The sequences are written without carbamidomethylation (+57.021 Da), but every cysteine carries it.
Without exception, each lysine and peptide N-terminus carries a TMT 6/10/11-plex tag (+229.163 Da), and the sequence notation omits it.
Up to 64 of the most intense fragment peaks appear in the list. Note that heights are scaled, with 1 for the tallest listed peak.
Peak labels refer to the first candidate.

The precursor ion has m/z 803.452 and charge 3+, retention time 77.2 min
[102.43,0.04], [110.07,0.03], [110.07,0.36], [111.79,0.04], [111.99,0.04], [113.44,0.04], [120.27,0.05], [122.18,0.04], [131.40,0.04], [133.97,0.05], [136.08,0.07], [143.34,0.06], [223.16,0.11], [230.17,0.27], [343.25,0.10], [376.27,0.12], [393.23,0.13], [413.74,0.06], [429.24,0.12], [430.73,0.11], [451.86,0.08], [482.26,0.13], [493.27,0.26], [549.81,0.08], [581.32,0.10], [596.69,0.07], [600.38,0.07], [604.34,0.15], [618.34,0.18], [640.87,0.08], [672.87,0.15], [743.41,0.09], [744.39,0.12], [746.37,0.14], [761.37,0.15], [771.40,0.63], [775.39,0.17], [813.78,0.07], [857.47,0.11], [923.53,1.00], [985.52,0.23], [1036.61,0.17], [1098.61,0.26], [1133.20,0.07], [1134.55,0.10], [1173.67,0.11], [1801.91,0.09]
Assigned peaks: 600.38 = y5, 413.74 = y7++ +PE, 923.53 = y8 +P, 1036.61 = y9 +L, 1173.67 = y10 +H, 482.26 = b2 +DH, 581.32 = b3 +V, 744.39 = b4 +Y, 857.47 = b5 +L, 429.24 = b5++, 985.52 = b6 +Q, 493.27 = b6++, 1098.61 = b7 +L, 549.81 = b7++, 618.34 = b8++ +H, 743.41 = b10++ +HL, 110.07 = imm. H, 136.08 = imm. Y, 230.17 = whole tag
Likeliest peptide: DHVYLQLHHLPPEQLAIR
Confidence: near certain
PTMs: only the fixed ones
Calculated monoisotopic mass: 2407.3327 Da
Explained intensity: 56%
Backbone bonds with an ion: 11 of 17
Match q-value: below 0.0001
Protein: Succinate dehydrogenase [ubiquinone] flavoprotein subunit, mitochondrial (SDHA, A0ABI7VTC6)
Location: 374-391
Taxon: Felis catus
Observed mass: 2407.334 Da

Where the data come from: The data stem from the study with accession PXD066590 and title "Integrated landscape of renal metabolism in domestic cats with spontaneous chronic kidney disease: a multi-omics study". The sample was taken from Felis catus. Sample details: material: kidney cortex. Enzymatic digestion was performed using trypsin. The instrument was Orbitrap Fusion Lumos.